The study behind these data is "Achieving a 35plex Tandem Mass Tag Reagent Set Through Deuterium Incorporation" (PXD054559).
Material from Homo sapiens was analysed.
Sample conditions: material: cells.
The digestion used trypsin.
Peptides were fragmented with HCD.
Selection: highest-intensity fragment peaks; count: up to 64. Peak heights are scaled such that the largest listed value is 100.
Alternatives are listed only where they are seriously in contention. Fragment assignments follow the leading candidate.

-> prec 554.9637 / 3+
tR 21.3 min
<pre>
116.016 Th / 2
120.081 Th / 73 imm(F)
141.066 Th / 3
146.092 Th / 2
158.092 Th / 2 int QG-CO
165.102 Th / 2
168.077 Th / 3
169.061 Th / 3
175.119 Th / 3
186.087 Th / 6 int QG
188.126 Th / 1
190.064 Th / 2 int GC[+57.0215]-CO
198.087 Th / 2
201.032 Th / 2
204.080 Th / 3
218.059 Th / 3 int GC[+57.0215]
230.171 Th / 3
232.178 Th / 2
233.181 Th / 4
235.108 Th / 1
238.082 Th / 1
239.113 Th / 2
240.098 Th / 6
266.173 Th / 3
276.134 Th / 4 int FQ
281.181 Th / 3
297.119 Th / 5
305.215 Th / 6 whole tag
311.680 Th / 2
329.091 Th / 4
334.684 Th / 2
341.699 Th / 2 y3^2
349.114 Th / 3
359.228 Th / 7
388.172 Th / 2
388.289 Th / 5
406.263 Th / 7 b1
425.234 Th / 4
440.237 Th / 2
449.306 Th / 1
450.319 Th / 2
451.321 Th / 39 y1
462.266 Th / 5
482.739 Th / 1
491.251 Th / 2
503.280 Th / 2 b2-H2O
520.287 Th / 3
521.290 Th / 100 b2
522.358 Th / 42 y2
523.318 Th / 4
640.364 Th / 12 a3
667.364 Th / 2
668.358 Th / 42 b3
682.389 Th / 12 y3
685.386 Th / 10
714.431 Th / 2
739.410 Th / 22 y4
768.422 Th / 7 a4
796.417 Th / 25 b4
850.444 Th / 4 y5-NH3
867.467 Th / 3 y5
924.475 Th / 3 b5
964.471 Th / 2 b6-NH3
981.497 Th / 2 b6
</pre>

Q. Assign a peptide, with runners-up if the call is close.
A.
- [+304.2071]-TDFQQGC[+57.0215]AK[+304.2071] - 0.99

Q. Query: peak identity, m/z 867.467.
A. The signal at m/z 867.467 corresponds to y5, namely the last 5 residues (QGCAK), charge 1+.

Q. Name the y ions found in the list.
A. y1, y2, y3, y4 and y5.

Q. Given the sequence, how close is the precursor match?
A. The computed m/z is 554.9637; the error is therefore 0.0 ppm.